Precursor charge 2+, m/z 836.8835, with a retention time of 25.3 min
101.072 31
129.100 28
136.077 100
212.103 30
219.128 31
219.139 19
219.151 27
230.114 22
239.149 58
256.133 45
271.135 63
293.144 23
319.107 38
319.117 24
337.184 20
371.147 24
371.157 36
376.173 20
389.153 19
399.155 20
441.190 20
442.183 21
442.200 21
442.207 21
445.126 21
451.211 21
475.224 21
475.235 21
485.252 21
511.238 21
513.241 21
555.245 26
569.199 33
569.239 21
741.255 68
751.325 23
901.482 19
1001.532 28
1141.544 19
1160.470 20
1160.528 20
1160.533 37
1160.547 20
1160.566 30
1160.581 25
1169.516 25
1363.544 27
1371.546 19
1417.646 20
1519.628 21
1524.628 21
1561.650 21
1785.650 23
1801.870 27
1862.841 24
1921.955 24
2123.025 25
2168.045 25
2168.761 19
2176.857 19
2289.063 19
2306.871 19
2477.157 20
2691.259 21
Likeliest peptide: APSADAPMFVMGVNHE
Match probability: 0.90
Competing matches: none in contention
Modified residues: none
Elemental formula: C72H109N19O23S2
Mass error: +8.3 ppm
Backbone bonds with an ion: 5 of 15
From protein: Glyceraldehyde-3-phosphate dehydrogenase (GAPDH, P04406)
Species: Homo sapiens
Neutral mass: 1671.752 Da
Explained peaks:
mz,ion
256.133,b3+
555.245,y5+
442.200,b5+
513.241,b6+
1160.528,y10+
1417.646,y13+
399.155,y3+

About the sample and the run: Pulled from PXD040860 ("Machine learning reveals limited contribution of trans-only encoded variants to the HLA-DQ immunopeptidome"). Material from Homo sapiens was analysed. Experimental condition: run type: fraction series; strain: IHW09075; material: HLA-homozygous B lymphoblastoid cells; medium: RPMI with 15% fetal bovine serum and sodium pyruvate; extract: HLA-DQ-bound peptides (SPVL3 antibody affinity eluate); fraction: RP-HPLC fraction 23. No enzymatic digestion preceded the measurement of these peptides. Tandem mass spectra were obtained on TripleTOF 5600.